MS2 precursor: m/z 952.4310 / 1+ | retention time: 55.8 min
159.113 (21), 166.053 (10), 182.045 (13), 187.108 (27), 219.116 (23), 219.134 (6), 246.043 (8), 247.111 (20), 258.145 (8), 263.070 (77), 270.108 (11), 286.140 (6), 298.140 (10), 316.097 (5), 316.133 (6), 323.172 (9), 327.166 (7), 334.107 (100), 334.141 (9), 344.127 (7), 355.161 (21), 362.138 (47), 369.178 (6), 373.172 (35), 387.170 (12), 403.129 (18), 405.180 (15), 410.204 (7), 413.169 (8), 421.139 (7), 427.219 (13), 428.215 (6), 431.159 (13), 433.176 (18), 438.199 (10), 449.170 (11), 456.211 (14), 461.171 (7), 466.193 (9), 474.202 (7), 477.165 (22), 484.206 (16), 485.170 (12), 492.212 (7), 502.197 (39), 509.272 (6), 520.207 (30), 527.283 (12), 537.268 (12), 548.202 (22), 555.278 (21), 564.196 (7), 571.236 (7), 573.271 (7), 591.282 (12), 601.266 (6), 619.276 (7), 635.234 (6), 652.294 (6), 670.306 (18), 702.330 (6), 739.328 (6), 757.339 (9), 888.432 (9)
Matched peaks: y2 at 219.134; b2 at 187.108; b3 at 258.145; b4 at 373.172; b5 at 520.207; b6 at 619.276; y7-CH4SO at 702.330; b4-H2O at 355.161; b5-CH4SO at 456.211; b5-H2O at 502.197; b6-CH4SO at 555.278; b6-H2O at 601.266; b7-CH4SO at 670.306; b8-CH4SO at 757.339; a2 at 159.113; a5 at 492.212; a6 at 591.282; p-CH4SO at 888.432; int. VAD at 286.140; int. ADM[+15.9949] at 334.107; int. DM[+15.9949]V at 362.138; int. VADM[+15.9949] at 433.176; int. M[+15.9949]VDS at 449.170; int. DM[+15.9949]VD at 477.165
Candidate sequences:
1) SVADM[+15.9949]VDSI (confidence 0.99)
Molecular formula: C38H65N9O17S; Theoretical neutral mass: 951.4219 Da; Mass error: +1.9 ppm; Share of listed intensity explained: 52%; Source protein: Ubiquitin-conjugating enzyme E2 variant 3 (UEVLD, Q8IX04); Protein positions: 393-401; Precursor neutral mass: 951.424 Da

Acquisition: Sample: Homo sapiens. The peptides were measured without protease digestion. The mass spectrometer was Orbitrap Fusion.